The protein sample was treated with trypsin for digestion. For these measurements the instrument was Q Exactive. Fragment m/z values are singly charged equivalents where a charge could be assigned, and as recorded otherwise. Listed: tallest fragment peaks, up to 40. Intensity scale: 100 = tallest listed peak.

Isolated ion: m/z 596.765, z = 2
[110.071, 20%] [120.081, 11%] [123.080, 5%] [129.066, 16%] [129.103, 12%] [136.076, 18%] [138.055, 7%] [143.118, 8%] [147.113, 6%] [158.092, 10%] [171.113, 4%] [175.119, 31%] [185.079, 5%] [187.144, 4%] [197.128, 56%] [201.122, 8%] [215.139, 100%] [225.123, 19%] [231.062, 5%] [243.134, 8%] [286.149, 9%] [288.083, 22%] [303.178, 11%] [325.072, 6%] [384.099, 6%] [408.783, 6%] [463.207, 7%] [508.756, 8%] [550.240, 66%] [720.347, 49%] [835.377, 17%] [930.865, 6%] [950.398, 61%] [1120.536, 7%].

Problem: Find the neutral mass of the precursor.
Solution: In daltons, 1191.515, from (m/z − 1.00728) × 2.

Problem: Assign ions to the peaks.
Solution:
215.139: a2
550.240: y4
950.398: y8
720.347: y6
175.119: y1
288.083: internal-DDG
225.123: b2-H2O
835.377: y7
303.178: y2
158.092: y1-NH3
286.149: y2-NH3
243.134: b2
201.122: internal-LS
143.118: internal-GL-CO
463.207: y3
231.062: internal-DD
171.113: internal-GL

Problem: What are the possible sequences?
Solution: {"EIDDGLSC[Carbamidomethyl]QR": 0.99}

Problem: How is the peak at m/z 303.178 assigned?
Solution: The peak at m/z 303.178 belongs to y2, i.e. the last 2 residues (QR), charge 1+.

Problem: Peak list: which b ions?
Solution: b2.